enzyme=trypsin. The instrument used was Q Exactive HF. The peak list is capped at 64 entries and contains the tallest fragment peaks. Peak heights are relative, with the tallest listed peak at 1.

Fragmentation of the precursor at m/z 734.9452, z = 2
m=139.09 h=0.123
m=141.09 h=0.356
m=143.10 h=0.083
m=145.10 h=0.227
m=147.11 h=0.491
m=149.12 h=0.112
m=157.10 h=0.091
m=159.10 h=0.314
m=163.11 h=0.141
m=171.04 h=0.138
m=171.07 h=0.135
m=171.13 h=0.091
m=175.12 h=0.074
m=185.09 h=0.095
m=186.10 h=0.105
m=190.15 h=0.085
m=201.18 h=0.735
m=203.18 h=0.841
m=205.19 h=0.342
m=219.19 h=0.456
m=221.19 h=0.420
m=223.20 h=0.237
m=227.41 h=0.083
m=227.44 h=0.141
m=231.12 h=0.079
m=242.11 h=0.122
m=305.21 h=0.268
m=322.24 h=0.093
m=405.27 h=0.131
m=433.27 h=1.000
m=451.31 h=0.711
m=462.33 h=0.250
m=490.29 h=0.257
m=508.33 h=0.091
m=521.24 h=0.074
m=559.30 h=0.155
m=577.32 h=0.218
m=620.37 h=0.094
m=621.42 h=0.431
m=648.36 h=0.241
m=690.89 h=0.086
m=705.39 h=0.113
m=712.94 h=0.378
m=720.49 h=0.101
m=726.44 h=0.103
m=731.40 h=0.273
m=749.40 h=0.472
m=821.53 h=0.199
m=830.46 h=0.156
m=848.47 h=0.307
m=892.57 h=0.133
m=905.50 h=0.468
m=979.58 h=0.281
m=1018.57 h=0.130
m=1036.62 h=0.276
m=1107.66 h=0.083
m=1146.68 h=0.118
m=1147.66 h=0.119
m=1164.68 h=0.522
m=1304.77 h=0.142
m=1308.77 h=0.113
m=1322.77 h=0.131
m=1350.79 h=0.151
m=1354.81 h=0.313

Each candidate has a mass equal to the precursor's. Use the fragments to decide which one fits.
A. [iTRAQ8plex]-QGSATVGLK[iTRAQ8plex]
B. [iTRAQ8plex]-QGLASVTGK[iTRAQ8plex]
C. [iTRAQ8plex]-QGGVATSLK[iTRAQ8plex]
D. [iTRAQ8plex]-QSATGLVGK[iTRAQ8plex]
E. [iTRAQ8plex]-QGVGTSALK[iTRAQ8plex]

A - [iTRAQ8plex]-QGSATVGLK[iTRAQ8plex]. For the b and y ions, the match counts are 14 for A, 6 for B, 6 for C, 7 for D and 6 for E.

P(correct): 99%
Labelled peaks:
m/z 433.27: b1
m/z 451.31: y1
m/z 749.40: b5
m/z 905.50: b7
m/z 621.42: y3
m/z 848.47: b6
m/z 1036.62: y8
m/z 731.40: b5-H2O
m/z 490.29: b2
m/z 648.36: b4
m/z 577.32: b3
m/z 821.53: y5
m/z 830.46: b6-H2O
m/z 559.30: b3-H2O
m/z 892.57: y6
m/z 405.27: a1
m/z 1018.57: b8
m/z 726.44: precursor-NH3^2
m/z 720.49: y4